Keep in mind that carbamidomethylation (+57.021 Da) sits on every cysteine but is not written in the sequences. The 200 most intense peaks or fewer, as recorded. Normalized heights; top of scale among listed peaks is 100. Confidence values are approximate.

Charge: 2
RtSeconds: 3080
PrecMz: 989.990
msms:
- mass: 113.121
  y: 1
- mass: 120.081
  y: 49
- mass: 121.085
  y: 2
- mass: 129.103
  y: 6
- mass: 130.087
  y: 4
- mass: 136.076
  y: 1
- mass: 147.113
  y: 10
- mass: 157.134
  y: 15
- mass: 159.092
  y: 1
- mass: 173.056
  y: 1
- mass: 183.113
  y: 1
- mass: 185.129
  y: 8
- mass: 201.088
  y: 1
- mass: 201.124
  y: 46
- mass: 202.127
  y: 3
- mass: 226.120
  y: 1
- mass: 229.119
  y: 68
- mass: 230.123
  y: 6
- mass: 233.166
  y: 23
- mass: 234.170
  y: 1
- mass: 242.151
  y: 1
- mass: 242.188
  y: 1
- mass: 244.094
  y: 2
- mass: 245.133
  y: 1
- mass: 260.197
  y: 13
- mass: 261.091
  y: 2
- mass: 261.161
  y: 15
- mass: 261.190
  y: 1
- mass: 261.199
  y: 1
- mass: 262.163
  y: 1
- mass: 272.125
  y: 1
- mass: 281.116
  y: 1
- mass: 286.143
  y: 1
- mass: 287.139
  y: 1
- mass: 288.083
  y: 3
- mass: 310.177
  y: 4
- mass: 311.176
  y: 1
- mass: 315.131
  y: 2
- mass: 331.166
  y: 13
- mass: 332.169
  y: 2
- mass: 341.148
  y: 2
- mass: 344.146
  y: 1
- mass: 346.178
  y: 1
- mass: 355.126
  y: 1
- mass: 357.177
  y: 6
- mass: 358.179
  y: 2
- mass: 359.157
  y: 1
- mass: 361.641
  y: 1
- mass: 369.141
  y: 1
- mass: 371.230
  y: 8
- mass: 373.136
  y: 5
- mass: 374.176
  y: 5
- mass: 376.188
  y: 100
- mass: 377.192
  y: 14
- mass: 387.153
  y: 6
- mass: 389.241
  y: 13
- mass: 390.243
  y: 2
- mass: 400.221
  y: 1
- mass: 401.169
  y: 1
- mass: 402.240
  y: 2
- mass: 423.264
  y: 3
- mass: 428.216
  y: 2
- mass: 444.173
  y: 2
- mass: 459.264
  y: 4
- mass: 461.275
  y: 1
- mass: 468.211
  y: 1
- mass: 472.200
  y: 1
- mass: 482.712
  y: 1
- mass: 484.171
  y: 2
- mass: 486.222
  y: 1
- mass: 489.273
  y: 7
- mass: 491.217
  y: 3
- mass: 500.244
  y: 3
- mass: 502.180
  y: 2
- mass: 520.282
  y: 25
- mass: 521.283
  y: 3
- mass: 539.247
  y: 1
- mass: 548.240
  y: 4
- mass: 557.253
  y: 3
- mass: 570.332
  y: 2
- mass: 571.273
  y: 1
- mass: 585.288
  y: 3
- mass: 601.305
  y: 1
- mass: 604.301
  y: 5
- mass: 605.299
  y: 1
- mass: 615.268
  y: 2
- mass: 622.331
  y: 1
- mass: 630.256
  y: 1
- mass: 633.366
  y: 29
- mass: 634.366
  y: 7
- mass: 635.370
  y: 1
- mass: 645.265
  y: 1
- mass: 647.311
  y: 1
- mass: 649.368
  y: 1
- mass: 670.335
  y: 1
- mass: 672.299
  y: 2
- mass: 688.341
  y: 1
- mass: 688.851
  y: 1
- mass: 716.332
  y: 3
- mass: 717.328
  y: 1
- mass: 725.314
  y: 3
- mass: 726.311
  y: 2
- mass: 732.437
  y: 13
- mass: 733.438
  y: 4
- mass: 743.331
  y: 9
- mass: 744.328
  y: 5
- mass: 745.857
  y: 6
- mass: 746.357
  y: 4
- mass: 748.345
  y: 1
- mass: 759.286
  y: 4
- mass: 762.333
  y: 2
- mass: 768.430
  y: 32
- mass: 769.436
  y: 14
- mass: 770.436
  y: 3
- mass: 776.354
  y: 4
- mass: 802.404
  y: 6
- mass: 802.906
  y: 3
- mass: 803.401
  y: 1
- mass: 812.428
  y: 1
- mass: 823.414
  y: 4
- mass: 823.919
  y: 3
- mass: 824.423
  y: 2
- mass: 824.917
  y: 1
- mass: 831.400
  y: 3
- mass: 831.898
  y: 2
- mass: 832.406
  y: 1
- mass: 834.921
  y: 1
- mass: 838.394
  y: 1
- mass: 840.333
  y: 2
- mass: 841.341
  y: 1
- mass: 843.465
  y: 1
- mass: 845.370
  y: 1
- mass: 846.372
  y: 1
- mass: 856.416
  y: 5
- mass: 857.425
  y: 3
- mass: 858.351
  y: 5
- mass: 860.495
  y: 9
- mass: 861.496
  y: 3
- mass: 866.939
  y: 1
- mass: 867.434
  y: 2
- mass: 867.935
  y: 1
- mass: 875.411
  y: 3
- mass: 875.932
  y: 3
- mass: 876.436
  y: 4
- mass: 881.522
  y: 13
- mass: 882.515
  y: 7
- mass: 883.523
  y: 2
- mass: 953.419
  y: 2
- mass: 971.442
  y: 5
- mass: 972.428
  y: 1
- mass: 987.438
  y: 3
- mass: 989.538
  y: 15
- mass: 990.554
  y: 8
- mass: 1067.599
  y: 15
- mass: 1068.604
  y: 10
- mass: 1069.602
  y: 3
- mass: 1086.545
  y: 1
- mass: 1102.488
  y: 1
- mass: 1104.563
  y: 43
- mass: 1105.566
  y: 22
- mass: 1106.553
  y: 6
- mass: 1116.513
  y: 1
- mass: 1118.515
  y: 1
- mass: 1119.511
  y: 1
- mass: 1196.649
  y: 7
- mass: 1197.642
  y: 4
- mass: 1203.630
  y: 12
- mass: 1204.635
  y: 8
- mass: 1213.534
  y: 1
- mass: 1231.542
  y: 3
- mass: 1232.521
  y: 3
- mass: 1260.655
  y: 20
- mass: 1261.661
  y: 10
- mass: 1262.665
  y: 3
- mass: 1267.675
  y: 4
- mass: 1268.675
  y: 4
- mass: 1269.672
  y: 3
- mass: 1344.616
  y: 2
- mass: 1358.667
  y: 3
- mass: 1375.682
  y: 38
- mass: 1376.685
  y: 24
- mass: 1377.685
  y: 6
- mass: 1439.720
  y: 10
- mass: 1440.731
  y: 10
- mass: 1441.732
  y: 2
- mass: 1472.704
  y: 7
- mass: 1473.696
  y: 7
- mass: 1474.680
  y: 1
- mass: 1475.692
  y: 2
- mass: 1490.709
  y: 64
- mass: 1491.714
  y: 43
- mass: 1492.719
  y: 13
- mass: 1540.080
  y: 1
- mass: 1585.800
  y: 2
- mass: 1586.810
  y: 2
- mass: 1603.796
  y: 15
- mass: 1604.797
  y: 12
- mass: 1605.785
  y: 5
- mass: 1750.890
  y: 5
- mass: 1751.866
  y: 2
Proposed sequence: DIFLDDGVDEQVLMELK
ID confidence: firm, 99%
Backbone bonds with an ion: 14 of 16
Labelled peaks: 120.08 F immonium; 121.09 F immonium isotope; 129.10 y1-H2O; 130.09 y1-NH3; 147.11 y1; 173.06 int DG; 201.12 a2; 202.13 a2 isotope; 229.12 b2; 230.12 b2 isotope; 233.17 int IF-CO; 234.17 int IF-CO isotope; 242.19 y2-H2O; 245.13 int LM; 260.20 y2; 261.09 int ME; 261.16 int IF; 262.16 int IF isotope; 272.13 int DGV; 288.08 int DDG; 344.15 int LDD; 355.13 int DEQ-H2O; 357.18 int EQV; 358.18 int EQV isotope; 371.23 y3-H2O; 373.14 int DEQ; 374.18 int LME; 376.19 b3; 377.19 b3 isotope; 387.15 int DDGV; 389.24 y3; 390.24 y3 isotope; 401.17 int LDDG; 461.28 a4; 489.27 b4; 491.22 int FLDD; 520.28 y4; 521.28 y4 isotope; 604.30 b5; 605.30 b5 isotope; 633.37 y5; 634.37 y5 isotope; 635.37 y5 2nd isotope; 688.34 y12(2+); 732.44 y6; 733.44 y6 isotope; 745.86 y13(2+); 746.36 y13(2+) isotope; 776.35 b7; 802.40 y14(2+); 802.91 y14(2+) isotope; 803.40 y14(2+) 2nd isotope; 843.47 y7-NH3; 860.50 y7; 861.50 y7 isotope; 875.41 b8; 875.93 y15(2+); 876.44 y15(2+) isotope; 972.43 b9-H2O; 1086.55 y9-H2O; 1104.56 y9; 1105.57 y9 isotope; 1203.63 y10; 1204.64 y10 isotope; 1260.66 y11; 1261.66 y11 isotope; 1262.67 y11 2nd isotope; 1358.67 y12-NH3; 1375.68 y12; 1376.69 y12 isotope; 1377.69 y12 2nd isotope; 1472.70 y13-H2O; 1473.70 y13-H2O isotope; 1490.71 y13; 1491.71 y13 isotope; 1492.72 y13 2nd isotope; 1603.80 y14; 1604.80 y14 isotope

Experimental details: Species: Homo sapiens. The digestion used trypsin. The spectra were recorded with HCD fragmentation.